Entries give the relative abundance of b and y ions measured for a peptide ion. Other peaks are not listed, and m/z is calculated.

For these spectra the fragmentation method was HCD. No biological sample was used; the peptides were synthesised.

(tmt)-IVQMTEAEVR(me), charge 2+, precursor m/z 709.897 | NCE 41
189.135 959 y1
288.203 999 y2
343.254 839 b1
417.246 30 y3
442.323 460 b2
488.283 240 y4
570.381 519 b3
617.325 50 y5
701.422 240 b4
718.373 90 y6
802.469 160 b5
849.413 110 y7
931.512 230 b6
977.472 130 y8
1002.549 170 b7
1076.541 250 y9
1131.592 130 b8

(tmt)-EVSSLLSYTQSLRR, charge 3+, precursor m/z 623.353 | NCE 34
175.119 999 y1
331.220 100 y2
359.213 300 b1
380.725 200 y6++
458.281 100 b2
462.257 200 y7++
505.773 100 y8++
531.336 100 y4
545.313 100 b3
562.315 100 y9++
632.345 799 b4
659.395 100 y5
705.889 200 y12++
745.429 999 b5
755.423 300 y13++
760.442 100 y6
847.470 799 b13++
858.513 400 b6
945.545 200 b7

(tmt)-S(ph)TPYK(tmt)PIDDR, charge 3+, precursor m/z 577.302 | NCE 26
175.119 360 y1
290.146 999 y2
397.169 100 b1
405.173 10 y3
486.787 10 y6++
498.216 30 b2
558.299 220 b5++
568.319 30 y7++
615.310 70 y5
616.845 170 y8++
667.369 120 y9++
720.881 579 b8++
778.394 110 b9++

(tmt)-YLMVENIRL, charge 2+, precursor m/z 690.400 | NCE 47
132.102 20 y1
288.203 250 y2
393.234 819 b1
401.287 70 y3
506.318 859 b2
515.330 150 y4
637.358 999 b3
644.373 40 y5
736.427 320 b4
743.441 30 y6
865.469 290 b5
874.482 150 y7
979.512 110 b6
987.566 50 y8
1092.596 40 b7

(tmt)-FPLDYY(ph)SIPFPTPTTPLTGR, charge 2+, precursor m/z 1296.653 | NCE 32
175.119 60 y1
232.140 70 y2
333.188 60 y3
377.239 969 b1
446.272 20 y4
474.291 50 b2
543.325 290 y5
587.375 160 b3
644.373 80 y6
702.402 769 b4
842.473 390 y8
865.466 110 b5
943.521 40 y9
1040.573 360 y10
1108.495 90 b6
1187.642 50 y11
1195.527 140 b7
1284.695 999 y12
1308.611 350 b8
1397.779 70 y13
1405.664 20 b9
1484.811 40 y14
1552.733 150 b10
1727.840 30 y15
1890.904 160 y16

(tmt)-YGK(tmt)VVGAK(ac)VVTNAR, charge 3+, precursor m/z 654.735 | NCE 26
175.119 300 y1
246.156 50 y2
360.199 60 y3
393.234 150 b1
404.260 150 b3++
415.248 50 y7++
453.794 539 b4++
461.247 110 y4
503.328 999 b5++
531.839 250 b6++
560.315 240 y5
567.358 300 b7++
652.411 849 b8++
659.383 260 y6
701.945 639 b9++
751.479 370 b10++
785.486 240 y13++
802.003 110 b11++
829.489 110 y7
859.024 100 b12++
894.543 150 b13++
900.526 50 y8
957.548 320 y9
1056.616 150 y10
1155.684 40 y11

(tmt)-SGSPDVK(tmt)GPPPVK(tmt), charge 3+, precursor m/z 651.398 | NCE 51
286.702 20 y3++
317.202 240 b1
335.228 30 y4++
374.224 240 b2
376.276 539 y1
461.256 450 b3
475.344 110 y2
565.335 90 b7++
572.397 440 y3
593.845 70 b8++
669.450 380 y4
673.335 999 b5
766.502 90 y5
772.404 100 b6
823.524 50 y6
1129.662 10 b7